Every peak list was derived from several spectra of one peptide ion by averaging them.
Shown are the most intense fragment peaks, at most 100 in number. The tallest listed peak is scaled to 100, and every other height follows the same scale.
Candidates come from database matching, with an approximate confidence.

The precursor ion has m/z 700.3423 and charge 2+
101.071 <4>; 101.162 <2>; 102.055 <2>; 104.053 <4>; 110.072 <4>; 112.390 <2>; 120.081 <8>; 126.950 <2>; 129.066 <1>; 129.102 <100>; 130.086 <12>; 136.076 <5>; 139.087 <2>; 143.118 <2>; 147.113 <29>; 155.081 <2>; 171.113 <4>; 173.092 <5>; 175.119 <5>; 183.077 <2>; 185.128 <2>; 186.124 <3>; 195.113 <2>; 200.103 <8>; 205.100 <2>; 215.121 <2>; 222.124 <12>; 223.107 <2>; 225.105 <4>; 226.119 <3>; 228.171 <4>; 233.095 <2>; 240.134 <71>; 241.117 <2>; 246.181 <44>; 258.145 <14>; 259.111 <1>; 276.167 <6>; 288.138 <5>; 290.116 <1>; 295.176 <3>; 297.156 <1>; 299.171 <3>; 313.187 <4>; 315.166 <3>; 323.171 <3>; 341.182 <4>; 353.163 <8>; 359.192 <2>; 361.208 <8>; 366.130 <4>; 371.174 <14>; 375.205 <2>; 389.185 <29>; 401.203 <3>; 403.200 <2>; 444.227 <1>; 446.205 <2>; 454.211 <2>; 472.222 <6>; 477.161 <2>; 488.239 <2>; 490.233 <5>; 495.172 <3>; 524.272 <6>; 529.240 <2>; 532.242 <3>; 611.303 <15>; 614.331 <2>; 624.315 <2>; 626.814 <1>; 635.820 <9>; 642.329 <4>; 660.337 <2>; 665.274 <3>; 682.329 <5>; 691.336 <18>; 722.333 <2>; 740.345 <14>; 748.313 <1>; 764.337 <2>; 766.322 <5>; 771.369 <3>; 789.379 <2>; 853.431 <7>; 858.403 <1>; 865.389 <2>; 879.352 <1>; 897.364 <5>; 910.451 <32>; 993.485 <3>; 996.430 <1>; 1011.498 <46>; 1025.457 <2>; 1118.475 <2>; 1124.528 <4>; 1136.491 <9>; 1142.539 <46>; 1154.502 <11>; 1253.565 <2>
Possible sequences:
1. EKMTGLESYDVK	99%
Modified residues: none | Elemental formula: C60H98N14O22S | Stretches of unproven order: none
Peaks accounted for:
129.10  y1-18
240.13  b2-18
1142.54  y10
1011.50  y9
246.18  y2
910.45  y8
389.19  b3
147.11  y1
691.34  p-18^2
611.30  y5
740.35  y6
258.15  b2
371.17  b3-18
130.09  y1-17
1154.50  b10
635.82  y11^2
1136.49  b10-18
361.21  y3
853.43  y7
472.22  b4-18
524.27  y4
490.23  b4
136.08  imm Y
1124.53  y10-18
104.05  imm M
228.17  y2-18
171.11  int(GL)
366.13  int(SYD)
642.33  b6-18
993.49  y9-18
495.17  int(ESYD)
771.37  b7-18
401.20  int(TGLE)
233.10  int(MT)
660.34  b6
722.33  y6-18
102.06  a1
403.20  int(MTGL)
529.24  b5-18
789.38  b7
1253.57  b11
241.12  b2-17
205.10  int(MT-28)
143.12  int(GL-28)
626.81  y11-18^2
290.12  int(MTG)
858.40  b8-18

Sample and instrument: Species of origin: Escherichia coli. Fragmented using HCD.